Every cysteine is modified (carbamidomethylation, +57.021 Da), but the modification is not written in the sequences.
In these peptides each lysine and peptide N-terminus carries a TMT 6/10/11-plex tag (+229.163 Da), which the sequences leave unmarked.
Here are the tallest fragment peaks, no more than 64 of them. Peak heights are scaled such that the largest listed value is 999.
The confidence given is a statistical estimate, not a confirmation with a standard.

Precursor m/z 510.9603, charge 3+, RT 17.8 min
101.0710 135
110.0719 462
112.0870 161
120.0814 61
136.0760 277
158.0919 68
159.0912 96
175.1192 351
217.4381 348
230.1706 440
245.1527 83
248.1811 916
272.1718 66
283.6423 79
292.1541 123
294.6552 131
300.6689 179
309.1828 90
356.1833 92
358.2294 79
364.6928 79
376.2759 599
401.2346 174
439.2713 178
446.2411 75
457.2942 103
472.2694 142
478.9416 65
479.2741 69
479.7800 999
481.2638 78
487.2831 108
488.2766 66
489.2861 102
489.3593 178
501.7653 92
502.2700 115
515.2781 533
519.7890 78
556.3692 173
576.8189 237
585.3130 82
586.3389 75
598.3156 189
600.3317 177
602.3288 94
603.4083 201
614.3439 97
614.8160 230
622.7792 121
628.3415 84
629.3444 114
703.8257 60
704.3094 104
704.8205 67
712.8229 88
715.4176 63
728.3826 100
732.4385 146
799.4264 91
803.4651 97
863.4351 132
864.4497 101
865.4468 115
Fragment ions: 376.2759: y1 +K, 489.3593: y2 +L, 603.4083: y3 +N, 732.4385: y4 +E, 358.2294: b1 +Q, 472.2694: b2 +N, 600.3317: b3 +Q, 728.3826: b4 +Q, 799.4264: b5 +A, 715.4176: y4-NH3, 101.0710: imm(Q), 230.1706: whole tag
Peptide call: QNQQAENLK (confidence 99%)
Modifications: only the fixed ones
Chemical formula: C59[13C]8H113N17[15N]2O21
Precursor mass error: +1.5 ppm
Intensity explained: 21%
Protein match: Peter pan homolog (Ppan, Q5FVQ2)
Residues: 326-334
Species: Rattus norvegicus

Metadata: The sample analysed here came from Rattus norvegicus. Recorded for this sample: material: adenohypophysis; multiplexed conditions: negative control and GnRH (gonadorelin) treated. Enzyme: trypsin. Run on Q Exactive HF, fragmented with HCD.